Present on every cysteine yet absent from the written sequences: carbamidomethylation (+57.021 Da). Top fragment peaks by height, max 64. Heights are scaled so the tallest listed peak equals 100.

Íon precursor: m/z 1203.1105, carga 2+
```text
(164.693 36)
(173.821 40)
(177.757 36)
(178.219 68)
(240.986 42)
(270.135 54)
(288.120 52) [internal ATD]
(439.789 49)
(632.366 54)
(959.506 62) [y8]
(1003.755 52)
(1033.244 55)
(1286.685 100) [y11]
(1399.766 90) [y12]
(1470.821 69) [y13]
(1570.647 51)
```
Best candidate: YATDAVENAAIVDLVELADEKR
Match confidence: 0.60
Neutral mass: 2404.206 Da

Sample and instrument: The sample was prepared from Flavobacterium johnsoniae UW101. Experimental condition: strain: UW101; extract: SDS-PAGE gel bands, trypsin digest. Proteolytic enzyme: trypsin. Spectra from Orbitrap Fusion Lumos.